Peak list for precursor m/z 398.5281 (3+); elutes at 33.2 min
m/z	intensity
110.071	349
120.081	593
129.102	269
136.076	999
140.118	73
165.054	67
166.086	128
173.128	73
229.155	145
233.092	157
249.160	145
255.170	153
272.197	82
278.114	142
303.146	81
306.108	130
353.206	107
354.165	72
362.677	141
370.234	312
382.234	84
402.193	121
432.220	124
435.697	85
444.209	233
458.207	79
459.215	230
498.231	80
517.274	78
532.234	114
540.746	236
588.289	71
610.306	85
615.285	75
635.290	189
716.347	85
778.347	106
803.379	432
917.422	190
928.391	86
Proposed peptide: IYNSQREHF (99%)
PTMs: none
Formula: C53H76N16O16
Calculated mass: 1192.5625 Da
Precursor error: -0.0 ppm
Backbone bonds with an ion: 7 of 8
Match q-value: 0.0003
Organism: Homo sapiens
Labelled peaks:
- immonium H, 110.071
- immonium F, 120.081
- immonium Y, 136.076
- y1+, 166.086
- a2+, 249.160
- int(YN), 278.114
- y2+, 303.146
- y6++, 402.193
- y7++, 459.215
- y8-NH3++, 532.234
- y8++, 540.746
- y4+, 588.289
- y5+, 716.347
- y6+, 803.379
- y7+, 917.422

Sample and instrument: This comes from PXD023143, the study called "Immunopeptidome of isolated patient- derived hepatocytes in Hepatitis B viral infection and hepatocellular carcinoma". Taxonomy: Homo sapiens. Experimental condition: extract: HLA-I bound peptides (immunoprecipitation). The analysis was done without digesting the sample with a protease. Instrument and fragmentation method: Orbitrap Fusion Lumos, HCD.